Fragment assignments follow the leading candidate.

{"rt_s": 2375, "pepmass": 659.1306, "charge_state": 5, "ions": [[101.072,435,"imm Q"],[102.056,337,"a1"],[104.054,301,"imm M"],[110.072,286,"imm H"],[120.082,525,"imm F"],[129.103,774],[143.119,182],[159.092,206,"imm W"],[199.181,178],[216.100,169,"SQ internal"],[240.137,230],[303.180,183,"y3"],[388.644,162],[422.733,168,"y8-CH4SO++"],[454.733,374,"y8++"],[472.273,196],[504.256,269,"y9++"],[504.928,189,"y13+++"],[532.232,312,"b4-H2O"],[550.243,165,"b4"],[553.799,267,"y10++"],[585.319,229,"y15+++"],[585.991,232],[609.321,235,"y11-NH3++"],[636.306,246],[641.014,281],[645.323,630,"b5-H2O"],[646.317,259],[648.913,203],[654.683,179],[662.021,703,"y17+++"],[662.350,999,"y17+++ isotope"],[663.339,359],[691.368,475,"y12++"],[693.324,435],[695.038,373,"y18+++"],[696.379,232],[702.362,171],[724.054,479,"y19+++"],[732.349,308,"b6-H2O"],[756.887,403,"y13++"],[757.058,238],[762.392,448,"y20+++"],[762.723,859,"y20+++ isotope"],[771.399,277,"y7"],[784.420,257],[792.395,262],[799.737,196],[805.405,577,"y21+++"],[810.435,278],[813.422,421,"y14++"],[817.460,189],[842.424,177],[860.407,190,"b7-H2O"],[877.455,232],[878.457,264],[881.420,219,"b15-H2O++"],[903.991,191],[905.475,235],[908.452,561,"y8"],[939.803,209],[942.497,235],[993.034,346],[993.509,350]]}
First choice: EPHWLSQEDSVTEKLMFQVVHAM(+15.99)HLAGR (99%)
Calculated monoisotopic mass: 3290.5965 Da
Mass error: +6.1 ppm
Cleavages seen: 15 of 27
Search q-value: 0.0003
Order taken from the database: E1-W4, L5-Q7, T12-E13, F17-Q18, A22-L25, A26-R28

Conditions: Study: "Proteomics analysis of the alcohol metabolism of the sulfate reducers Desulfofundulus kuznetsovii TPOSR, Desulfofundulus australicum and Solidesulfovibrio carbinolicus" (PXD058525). The sample: material: cells; genotype: wild type; treatment: electron donor: methanol; dose: 20 mM; medium: sulfate basal medium with cobalt and vitamin B12; time: mid-exponential phase. Protein cleavage by trypsin. These are HCD spectra acquired on Orbitrap Exploris 480.